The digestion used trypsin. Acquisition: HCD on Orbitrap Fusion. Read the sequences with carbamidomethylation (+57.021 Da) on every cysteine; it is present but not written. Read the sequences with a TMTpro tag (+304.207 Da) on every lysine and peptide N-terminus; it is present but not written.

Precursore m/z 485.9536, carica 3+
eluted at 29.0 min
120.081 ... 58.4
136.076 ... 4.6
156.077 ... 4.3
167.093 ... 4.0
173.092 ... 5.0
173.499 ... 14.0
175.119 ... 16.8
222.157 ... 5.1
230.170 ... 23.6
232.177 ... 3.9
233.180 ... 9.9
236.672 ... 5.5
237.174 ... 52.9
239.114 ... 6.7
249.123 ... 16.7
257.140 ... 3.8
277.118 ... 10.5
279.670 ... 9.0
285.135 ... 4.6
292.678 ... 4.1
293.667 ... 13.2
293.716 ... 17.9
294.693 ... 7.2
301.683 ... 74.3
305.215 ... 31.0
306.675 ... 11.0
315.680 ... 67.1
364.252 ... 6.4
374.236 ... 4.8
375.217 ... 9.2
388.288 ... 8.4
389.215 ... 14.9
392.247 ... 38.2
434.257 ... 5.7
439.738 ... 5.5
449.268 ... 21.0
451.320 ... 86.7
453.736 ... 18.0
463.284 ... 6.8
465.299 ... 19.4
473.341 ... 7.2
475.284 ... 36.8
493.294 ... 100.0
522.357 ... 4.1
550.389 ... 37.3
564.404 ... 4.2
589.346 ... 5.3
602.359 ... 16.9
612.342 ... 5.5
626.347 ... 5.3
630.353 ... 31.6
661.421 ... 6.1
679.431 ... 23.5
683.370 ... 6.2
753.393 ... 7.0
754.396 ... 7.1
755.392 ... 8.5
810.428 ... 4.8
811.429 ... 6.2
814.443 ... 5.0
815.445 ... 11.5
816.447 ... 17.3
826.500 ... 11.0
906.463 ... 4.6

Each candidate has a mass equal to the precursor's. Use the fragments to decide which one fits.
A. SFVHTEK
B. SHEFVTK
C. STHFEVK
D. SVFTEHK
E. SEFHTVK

Option C, STHFEVK.

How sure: 0.99
Labelled peaks: 451.32 is y1; 550.39 is y2; 679.43 is y3; 826.50 is y4; 392.25 is b1; 493.29 is b2; 630.35 is b3; 315.68 is b3(2+); 389.22 is b4(2+); 906.46 is b5; 453.74 is b5(2+); 661.42 is y3-H2O; 475.28 is b2-H2O; 612.34 is b3-H2O; 306.68 is b3-H2O(2+); 364.25 is a1; 465.30 is a2; 602.36 is a3; 239.11 is int. TH; 249.12 is int. FE-CO; 257.14 is int. HF-CO; 277.12 is int. FE; 285.14 is int. HF; 120.08 is imm F; 305.22 is cleaved tag